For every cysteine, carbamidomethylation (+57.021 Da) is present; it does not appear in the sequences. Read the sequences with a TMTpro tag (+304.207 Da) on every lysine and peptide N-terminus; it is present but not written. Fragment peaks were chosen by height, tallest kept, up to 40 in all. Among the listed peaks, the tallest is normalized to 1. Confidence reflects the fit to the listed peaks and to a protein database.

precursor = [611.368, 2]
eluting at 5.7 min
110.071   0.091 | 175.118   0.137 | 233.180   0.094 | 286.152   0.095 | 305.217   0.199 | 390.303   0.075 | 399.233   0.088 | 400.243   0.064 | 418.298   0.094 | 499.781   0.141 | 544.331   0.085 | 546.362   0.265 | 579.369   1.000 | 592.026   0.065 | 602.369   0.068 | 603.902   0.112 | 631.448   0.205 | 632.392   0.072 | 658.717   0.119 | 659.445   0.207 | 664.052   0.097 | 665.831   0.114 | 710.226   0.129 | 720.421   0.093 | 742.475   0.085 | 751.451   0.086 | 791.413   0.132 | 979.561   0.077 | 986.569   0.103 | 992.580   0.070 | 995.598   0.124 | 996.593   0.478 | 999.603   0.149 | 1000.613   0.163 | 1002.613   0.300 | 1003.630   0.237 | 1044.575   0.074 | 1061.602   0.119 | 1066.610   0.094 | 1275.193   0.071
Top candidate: LQIM(ox)LQR
Confidence: high, 90%
Elemental formula: C47[13C]7H97N13[15N]2O14S | Calculated mass: 1220.7236 Da | Matched intensity: 41% | Bonds covered: 4 of 6 | Stretches of unproven order: M4-Q6
Assigned peaks:
110.071   0.091 <?> | 175.118   0.137 <y1+> | 233.180   0.094 <?> | 286.152   0.095 <y2-NH3+> | 305.217   0.199 <intact tag> | 390.303   0.075 <a1+> | 399.233   0.088 <y3-NH3+> | 400.243   0.064 <?> | 418.298   0.094 <b1+> | 499.781   0.141 <?> | 544.331   0.085 <?> | 546.362   0.265 <b2+> | 579.369   1.000 <precursor-CH4SO++> | 592.026   0.065 <?> | 602.369   0.068 <precursor-H2O++> | 603.902   0.112 <?> | 631.448   0.205 <a3+> | 632.392   0.072 <?> | 658.717   0.119 <?> | 659.445   0.207 <b3+> | 664.052   0.097 <?> | 665.831   0.114 <?> | 710.226   0.129 <?> | 720.421   0.093 <?> | 742.475   0.085 <b4-CH4SO+> | 751.451   0.086 <?> | 791.413   0.132 <?> | 979.561   0.077 <?> | 986.569   0.103 <?> | 992.580   0.070 <?> | 995.598   0.124 <?> | 996.593   0.478 <?> | 999.603   0.149 <?> | 1000.613   0.163 <?> | 1002.613   0.300 <?> | 1003.630   0.237 <?> | 1044.575   0.074 <?> | 1061.602   0.119 <?> | 1066.610   0.094 <?> | 1275.193   0.071 <?>

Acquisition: Material from Homo sapiens was analysed. Experimental condition: run type: fraction series; material: spinal cord tissue; extract: high-pH reversed-phase peptide fraction; fraction: 25. Digest: trypsin. Peptides were fragmented with HCD and the spectra were recorded on Orbitrap Astral.